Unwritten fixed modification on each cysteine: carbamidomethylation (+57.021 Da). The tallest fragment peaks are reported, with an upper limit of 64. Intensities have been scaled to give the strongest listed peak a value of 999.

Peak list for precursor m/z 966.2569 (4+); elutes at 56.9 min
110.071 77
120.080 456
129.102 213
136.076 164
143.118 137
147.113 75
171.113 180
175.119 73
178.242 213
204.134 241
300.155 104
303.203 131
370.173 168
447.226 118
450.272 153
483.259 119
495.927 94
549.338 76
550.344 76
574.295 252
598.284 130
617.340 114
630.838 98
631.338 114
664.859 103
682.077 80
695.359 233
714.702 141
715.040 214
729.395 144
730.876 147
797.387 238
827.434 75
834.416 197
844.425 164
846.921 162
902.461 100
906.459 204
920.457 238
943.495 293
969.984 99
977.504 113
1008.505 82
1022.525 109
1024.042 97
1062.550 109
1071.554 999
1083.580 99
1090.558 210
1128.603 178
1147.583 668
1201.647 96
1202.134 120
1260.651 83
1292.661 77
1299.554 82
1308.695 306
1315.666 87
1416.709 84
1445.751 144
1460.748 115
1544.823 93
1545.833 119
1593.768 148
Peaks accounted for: [(147.113, "y1+ +K"), (204.134, "y2+ +G"), (303.203, "y3+ +V"), (450.272, "y4+ +F"), (549.338, "y5+ +V"), (827.434, "y7+ +YD"), (1308.695, "y11+"), (1445.751, "y12+ +H"), (1544.823, "y13+ +V"), (1071.554, "y19++"), (714.702, "y19+++"), (902.461, "y33++++"), (729.395, "b7+"), (844.425, "b8+ +D"), (943.495, "b9+ +V"), (1090.558, "b10+ +F"), (1147.583, "b11+ +G"), (574.295, "b11++"), (630.838, "b12++ +I"), (695.359, "b13++ +E"), (1460.748, "b14+ +A"), (730.876, "b14++"), (129.102, "y1-H2O+"), (1062.550, "y19-H2O++"), (1292.661, "y23-H2O++"), (1083.580, "b11-CH4SO+"), (143.118, "internal GI-CO"), (171.113, "internal GI"), (300.155, "internal GIE"), (370.173, "internal PGSQ"), (447.226, "internal FGIE"), (483.259, "internal PGSQI"), (598.284, "internal PGSQID"), (110.071, "H immonium"), (120.080, "F immonium"), (136.076, "Y immonium"), (631.338, "b12++ iso1"), (715.040, "y19+++ iso1"), (1545.833, "y13+ iso1")]
Rank 1: [Delta:H(2)C(2)]-TKGGM[Oxidation]IVDVFGIEAFLPGSQIDVHPIRDYDVFVGK, probability 0.60

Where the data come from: Sample from Prevotella intermedia ATCC 25611 = DSM 20706. Sample details: strain: ATCC 25611; medium: brain-heart infusion and tryptic soy broth with hemin, vitamin K and cysteine; time: 24 h growth. Cleaved with trypsin. The experiment used Orbitrap Fusion Lumos as its mass spectrometer.